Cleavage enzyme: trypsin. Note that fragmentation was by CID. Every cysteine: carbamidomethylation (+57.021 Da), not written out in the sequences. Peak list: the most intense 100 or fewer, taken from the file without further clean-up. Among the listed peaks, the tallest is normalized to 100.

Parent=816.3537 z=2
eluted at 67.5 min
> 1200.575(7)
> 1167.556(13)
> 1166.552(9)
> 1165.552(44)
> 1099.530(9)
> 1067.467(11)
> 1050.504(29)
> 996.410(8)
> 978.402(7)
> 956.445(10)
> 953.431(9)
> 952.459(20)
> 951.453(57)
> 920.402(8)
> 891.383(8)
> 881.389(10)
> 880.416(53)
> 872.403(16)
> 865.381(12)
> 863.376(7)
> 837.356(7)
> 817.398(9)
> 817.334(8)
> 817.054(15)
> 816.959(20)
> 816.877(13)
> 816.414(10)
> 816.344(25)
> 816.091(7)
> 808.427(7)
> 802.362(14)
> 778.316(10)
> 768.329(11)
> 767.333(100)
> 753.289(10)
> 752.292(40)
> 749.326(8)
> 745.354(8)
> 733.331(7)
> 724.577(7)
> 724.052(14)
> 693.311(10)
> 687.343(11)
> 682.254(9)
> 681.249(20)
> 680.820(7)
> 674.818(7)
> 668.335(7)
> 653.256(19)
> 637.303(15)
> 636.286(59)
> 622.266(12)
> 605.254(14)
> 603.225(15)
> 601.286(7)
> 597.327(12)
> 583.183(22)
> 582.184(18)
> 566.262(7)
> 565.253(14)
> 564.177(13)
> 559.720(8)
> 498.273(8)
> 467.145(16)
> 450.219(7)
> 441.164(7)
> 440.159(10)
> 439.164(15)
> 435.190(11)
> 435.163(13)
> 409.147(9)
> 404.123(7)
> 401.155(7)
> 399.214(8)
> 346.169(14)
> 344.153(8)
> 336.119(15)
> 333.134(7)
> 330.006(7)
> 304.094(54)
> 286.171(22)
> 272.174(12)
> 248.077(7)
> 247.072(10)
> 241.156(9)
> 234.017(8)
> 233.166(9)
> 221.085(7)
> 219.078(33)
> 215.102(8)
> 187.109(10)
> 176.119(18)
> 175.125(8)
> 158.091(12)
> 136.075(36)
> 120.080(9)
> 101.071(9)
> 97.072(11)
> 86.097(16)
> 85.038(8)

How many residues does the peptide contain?
The peptide has 15 residues.

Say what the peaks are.
565.25 → y5
636.29 → y6
767.33 → y7
880.42 → y8
951.45 → y9
1050.50 → y10
1165.55 → y11
693.31 → y13(2+)
247.07 → b2
304.09 → b3
582.18 → b5
681.25 → b6
752.29 → b7
865.38 → b8
996.41 → b9
1067.47 → b10
158.09 → y1-NH3
346.17 → y3-NH3
749.33 → y7-H2O
863.38 → y8-NH3
564.18 → b5-H2O
978.40 → b9-H2O
219.08 → a2
653.26 → a6
187.11 → int(DV-CO)
215.10 → int(DV)
336.12 → int(GYD)
86.10 → imm L/I
136.08 → imm Y
682.25 → b6 M+1
753.29 → b7 M+1
768.33 → y7 M+1
952.46 → y9 M+1
1166.55 → y11 M+1

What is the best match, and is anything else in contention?
DMGYDVALMADSTSR (prob. 0.99)

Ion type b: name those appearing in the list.
b2, b3, b5, b6, b7, b8, b9 and b10.